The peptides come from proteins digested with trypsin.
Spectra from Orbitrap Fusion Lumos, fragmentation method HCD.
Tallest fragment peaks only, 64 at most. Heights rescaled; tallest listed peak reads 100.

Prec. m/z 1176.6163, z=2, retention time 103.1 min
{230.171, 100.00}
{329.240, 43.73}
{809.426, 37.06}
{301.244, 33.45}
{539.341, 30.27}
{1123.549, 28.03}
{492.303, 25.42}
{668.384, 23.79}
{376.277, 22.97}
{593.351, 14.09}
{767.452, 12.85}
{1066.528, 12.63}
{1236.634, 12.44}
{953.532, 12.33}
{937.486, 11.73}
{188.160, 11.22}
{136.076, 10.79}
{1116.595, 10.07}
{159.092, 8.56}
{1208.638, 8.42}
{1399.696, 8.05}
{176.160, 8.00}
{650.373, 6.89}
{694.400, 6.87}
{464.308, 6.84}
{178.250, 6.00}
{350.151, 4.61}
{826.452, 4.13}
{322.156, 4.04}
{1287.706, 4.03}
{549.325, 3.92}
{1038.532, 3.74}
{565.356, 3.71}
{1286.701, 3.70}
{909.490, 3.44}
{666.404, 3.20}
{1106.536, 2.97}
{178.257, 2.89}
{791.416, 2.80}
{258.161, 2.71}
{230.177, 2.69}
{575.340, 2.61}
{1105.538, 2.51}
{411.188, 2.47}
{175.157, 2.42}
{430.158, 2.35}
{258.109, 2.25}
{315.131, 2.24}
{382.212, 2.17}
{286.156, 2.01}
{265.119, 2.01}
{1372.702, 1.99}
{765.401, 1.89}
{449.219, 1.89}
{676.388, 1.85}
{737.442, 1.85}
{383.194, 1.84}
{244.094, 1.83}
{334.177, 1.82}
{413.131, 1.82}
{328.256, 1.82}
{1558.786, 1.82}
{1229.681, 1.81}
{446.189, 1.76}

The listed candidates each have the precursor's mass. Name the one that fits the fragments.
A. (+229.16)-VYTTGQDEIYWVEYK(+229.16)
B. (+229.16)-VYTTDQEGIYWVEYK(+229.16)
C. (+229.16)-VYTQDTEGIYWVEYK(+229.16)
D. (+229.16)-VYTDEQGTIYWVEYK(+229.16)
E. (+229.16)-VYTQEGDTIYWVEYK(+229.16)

Answer: B
Matches (b and y ions) = 14 for A, 18 for B, 16 for C, 13 for D and 13 for E.

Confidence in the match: high, 99%
Interpreted peaks: immonium Y at 136.076 | immonium W at 159.092 | cleaved tag at 230.171 | internal DQ at 244.094 | internal QE at 258.109 | internal WV-CO at 258.161 | internal YT at 265.119 | internal WV at 286.156 | a1 at 301.244 | internal QEG at 315.131 | internal YW-CO at 322.156 | b1 at 329.240 | internal GIY at 334.177 | internal YW at 350.151 | y1 at 376.277 | internal DQEG at 430.158 | internal TTDQ at 446.189 | internal YWV at 449.219 | a2 at 464.308 | b2 at 492.303 | y2 at 539.341 | a3 at 565.356 | b3-H2O at 575.340 | b3 at 593.351 | y3-H2O at 650.373 | a4 at 666.404 | y3 at 668.384 | b4-H2O at 676.388 | b4 at 694.400 | y4 at 767.452 | b5-H2O at 791.416 | b5 at 809.426 | a6 at 909.490 | b6 at 937.486 | y5 at 953.532 | a7 at 1038.532 | b7 at 1066.528 | b8-H2O at 1105.538 | b8-H2O 13C at 1106.536 | y6 at 1116.595 | b8 at 1123.549 | a9 at 1208.638 | y7 at 1229.681 | b9 at 1236.634 | y8 at 1286.701 | y8 13C at 1287.706 | b10 at 1399.696